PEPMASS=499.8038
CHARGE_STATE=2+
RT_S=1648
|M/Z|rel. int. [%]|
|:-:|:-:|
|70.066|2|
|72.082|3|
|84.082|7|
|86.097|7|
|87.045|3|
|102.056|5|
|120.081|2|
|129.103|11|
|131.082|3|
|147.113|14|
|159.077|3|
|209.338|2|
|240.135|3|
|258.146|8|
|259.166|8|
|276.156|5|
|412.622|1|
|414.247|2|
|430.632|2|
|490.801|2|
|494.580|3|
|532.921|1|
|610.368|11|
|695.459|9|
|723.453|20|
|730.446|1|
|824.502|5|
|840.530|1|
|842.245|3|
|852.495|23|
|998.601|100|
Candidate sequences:
- SAVRPVIEK (0.99)
Modifications: none
Elemental formula: C44H79N13O13
Matched intensity: 90%
Cleavages seen: 6 of 8
Species: Homo sapiens
Interpreted peaks: 70.066 [immonium P] | 72.082 [immonium V] | 84.082 [immonium K-NH3] | 86.097 [immonium L/I] | 102.056 [immonium E] | 129.103 [y1-H2O] | 131.082 [a2] | 147.113 [y1] | 159.077 [b2] | 240.135 [b3-H2O] | 258.146 [b3] | 276.156 [y2] | 414.247 [b4] | 490.801 [p-H2O 2+] | 610.368 [b6] | 695.459 [a7] | 723.453 [b7] | 824.502 [a8] | 840.530 [y7] | 852.495 [b8] | 998.601 [p]

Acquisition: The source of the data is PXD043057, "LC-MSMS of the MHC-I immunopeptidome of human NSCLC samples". Sample species: Homo sapiens. Experimental condition: material: lung tumor tissue; clinical group: non-small cell lung carcinoma; extract: MHC class I immunoprecipitation (W6/32), eluted peptides. Enzyme field: none; sample not digested. Which instrument? orbitrap.